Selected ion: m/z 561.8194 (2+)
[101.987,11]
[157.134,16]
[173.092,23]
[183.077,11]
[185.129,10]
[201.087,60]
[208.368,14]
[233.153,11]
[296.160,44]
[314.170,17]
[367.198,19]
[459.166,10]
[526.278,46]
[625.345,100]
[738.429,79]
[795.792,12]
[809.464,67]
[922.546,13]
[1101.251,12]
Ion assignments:
m/z 157.134: internal AL-28
m/z 173.092: a2
m/z 183.077: b2-18
m/z 185.129: internal AL
m/z 201.087: b2
m/z 296.160: b3-18
m/z 314.170: b3
m/z 367.198: b4-18
m/z 526.278: y4
m/z 625.345: y5
m/z 738.429: y6
m/z 809.464: y7
m/z 922.546: y8
Ranking:
- EALAIVFFGR: very strong
Elemental formula: C54H83N13O13
Monoisotopic mass: 1121.6233 Da
Mass error: +0.8 ppm
Intensity explained: 88%
Bond coverage: 5 of 9
Observed mass: 1121.624 Da

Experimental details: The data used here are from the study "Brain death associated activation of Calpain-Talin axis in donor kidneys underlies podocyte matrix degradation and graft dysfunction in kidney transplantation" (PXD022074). organism=Homo sapiens. Recorded for this sample: run type: fraction series; material: kidney cortex biopsy, pooled; fraction: gel slice 03. The digestion used trypsin. For these measurements the instrument was Q Exactive HF.